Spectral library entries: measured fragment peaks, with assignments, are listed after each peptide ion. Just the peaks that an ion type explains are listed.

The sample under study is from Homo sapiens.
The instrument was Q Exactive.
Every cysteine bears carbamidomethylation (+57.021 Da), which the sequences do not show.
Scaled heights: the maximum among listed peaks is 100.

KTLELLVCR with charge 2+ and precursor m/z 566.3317
<pre>
(84.045 10) [imm(E-H2O)]
(84.081 100) [imm(K-NH3)]
(86.097 51) [imm(L/I)]
(101.108 12) [a1]
(133.043 5) [imm(C(cam))]
(175.119 20) [y1]
(212.140 10) [b2-H2O]
(213.123 7) [b2-NH3]
(230.150 9) [b2]
(318.122 5) [y2-NH3]
(335.149 8) [y2]
(434.217 14) [y3]
(547.301 22) [y4]
(557.324 9) [p-H2O++]
(557.821 11) [p-NH3++]
(558.313 4) [p-NH3++ 13C]
(660.387 24) [y5]
(789.428 26) [y6]
(902.508 46) [y7]
(1003.559 51) [y8]
</pre>
Chance of being right: 99%

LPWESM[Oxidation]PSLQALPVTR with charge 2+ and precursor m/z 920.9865
<pre>
(159.091 11) [imm(W)]
(175.118 14) [y1]
(183.148 17) [a2]
(211.144 16) [b2]
(284.139 10) [internal PW]
(413.176 13) [internal PWE]
(472.287 60) [y4]
(526.268 13) [b4]
(656.409 15) [y6]
(784.482 11) [y7]
(864.443 39) [y15++]
(888.982 42) [p-CH4SO++]
(1081.636 100) [y10]
(1228.679 13) [y11]
(1315.705 10) [y12]
(1630.827 14) [y14]
</pre>
Chance of being right: 99%

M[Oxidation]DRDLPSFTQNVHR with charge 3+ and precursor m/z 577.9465
<pre>
(120.081 100) [imm(F)]
(175.119 66) [y1]
(312.176 15) [y2]
(411.245 22) [y3]
(451.235 14) [y7++]
(525.289 50) [y4]
(534.196 19) [b4]
(636.319 18) [y5-NH3]
(647.278 34) [b5]
(653.348 41) [y5]
(754.395 48) [y6]
(813.351 19) [b7-H2O]
(831.366 30) [b7]
(978.434 20) [b8]
(988.496 15) [y8]
</pre>
Chance of being right: 99%

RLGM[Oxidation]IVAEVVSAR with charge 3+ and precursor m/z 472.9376
<pre>
(102.055 14) [imm(E)]
(104.053 14) [imm(M)]
(131.082 8) [internal SA-CO]
(159.076 7) [internal SA]
(175.119 32) [y1]
(201.087 12) [internal AE]
(237.629 13) [b4++]
(246.155 8) [y2]
(300.152 8) [internal VAE]
(333.188 32) [y3]
(379.224 6) [b7++]
(432.256 56) [y4]
(531.324 41) [y5]
(559.338 17) [a5]
(587.332 61) [b5]
(660.366 38) [y6]
(686.398 15) [b6]
(731.404 100) [y7]
(757.436 13) [b7]
(886.474 23) [b8]
</pre>
Chance of being right: 99%